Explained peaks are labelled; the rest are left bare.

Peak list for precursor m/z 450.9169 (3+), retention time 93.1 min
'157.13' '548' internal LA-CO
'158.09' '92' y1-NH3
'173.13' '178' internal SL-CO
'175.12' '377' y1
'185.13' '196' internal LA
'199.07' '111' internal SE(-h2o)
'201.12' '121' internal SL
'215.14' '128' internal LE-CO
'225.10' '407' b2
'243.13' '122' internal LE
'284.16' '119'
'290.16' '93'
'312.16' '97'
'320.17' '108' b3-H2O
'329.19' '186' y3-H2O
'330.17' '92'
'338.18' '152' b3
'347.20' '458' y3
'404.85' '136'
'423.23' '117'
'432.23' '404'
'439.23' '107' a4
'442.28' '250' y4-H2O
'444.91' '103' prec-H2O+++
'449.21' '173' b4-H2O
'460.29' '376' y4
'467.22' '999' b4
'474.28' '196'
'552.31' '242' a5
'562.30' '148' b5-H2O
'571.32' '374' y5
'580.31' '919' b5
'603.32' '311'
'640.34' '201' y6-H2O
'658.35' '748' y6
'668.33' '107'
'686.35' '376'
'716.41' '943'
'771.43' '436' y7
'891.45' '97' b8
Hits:
- HSLEILSE(-h2o)LATR - 0.75
- HSLEILS(-h2o)ELATR - 0.05
- other - 0.20
The site of the modification is ambiguous.
Neutral mass: 1349.729 Da

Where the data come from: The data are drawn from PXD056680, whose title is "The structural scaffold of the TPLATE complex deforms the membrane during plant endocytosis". Sample origin: Arabidopsis thaliana. The digesting enzyme was trypsin.